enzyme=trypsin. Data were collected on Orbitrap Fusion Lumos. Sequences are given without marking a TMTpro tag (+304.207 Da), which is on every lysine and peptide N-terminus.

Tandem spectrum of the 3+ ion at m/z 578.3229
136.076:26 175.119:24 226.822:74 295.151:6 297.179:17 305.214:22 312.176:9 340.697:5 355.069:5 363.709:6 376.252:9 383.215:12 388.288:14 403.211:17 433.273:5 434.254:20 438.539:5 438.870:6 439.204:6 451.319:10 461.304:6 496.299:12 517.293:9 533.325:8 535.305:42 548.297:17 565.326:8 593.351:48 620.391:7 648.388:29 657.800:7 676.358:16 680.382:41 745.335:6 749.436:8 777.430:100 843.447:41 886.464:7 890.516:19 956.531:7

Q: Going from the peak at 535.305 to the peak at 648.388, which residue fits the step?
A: The peaks are 113.083 apart, matching leucine or isoleucine (L/I) with residue mass 113.084.

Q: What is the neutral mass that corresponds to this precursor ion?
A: Evaluating 3 × (m/z − 1.00728) gives 1731.947 Da.

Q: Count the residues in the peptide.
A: Its length is 12 residues.

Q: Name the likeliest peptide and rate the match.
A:
1. ETLEIYSPLAHR: confident, 99%

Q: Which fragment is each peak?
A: 136.076 = Imm-Y; 175.119 = y1; 295.151 = y2-NH3; 297.179 = y5++; 305.214 = whole tag; 312.176 = y2; 340.697 = y6++; 383.215 = y3; 434.254 = b1; 496.299 = y4; 517.293 = b2-H2O; 535.305 = b2; 593.351 = y5; 620.391 = a3; 648.388 = b3; 680.382 = y6; 749.436 = a4; 777.430 = b4; 843.447 = y7; 890.516 = b5; 956.531 = y8

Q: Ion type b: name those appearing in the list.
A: b1, b2, b3, b4 and b5.

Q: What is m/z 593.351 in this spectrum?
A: The ion observed at m/z 593.351 is y5. It represents the last 5 residues (PLAHR), charge 1+.

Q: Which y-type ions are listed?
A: y1, y2, y3, y4, y5, y6, y7 and y8.

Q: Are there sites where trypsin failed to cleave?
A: No missed cleavages.